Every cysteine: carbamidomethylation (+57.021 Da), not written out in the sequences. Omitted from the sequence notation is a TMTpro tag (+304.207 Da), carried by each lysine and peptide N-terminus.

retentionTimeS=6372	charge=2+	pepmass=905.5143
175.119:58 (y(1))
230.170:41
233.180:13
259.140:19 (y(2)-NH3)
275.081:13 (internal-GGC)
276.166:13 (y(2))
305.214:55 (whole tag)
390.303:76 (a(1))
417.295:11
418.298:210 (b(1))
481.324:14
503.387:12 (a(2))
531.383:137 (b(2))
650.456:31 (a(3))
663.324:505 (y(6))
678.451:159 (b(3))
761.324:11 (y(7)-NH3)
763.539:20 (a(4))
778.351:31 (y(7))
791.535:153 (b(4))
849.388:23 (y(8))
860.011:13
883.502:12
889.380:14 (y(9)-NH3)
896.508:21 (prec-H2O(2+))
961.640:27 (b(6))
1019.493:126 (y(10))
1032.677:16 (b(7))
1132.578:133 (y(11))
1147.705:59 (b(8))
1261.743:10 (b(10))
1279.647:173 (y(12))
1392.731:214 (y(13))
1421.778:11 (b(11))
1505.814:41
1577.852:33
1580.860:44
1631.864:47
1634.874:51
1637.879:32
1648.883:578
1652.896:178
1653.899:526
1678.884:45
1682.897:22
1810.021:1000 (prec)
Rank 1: LLFLLGADGGCITR, 99%
Modified residues: only the fixed ones
Monoisotopic mass: 1809.0143 Da
Bond coverage: 11 of 13
Protein match: NADH-ubiquinone oxidoreductase 75 kDa subunit, mitochondrial (Ndufs1, Q66HF1)
Protein positions: 544-557
Precursor neutral mass: 1809.014 Da
Order taken from the database: L5-G6

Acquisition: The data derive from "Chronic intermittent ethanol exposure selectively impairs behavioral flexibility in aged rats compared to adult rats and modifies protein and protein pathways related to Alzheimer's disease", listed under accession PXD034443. organism=Rattus norvegicus. The sample: material: hippocampus; time: young adult (8 weeks old at start); tmt mix: ethanol gavage and water gavage rats; fraction: 4. Digestion enzyme: trypsin. The experiment used Q Exactive HF as its mass spectrometer.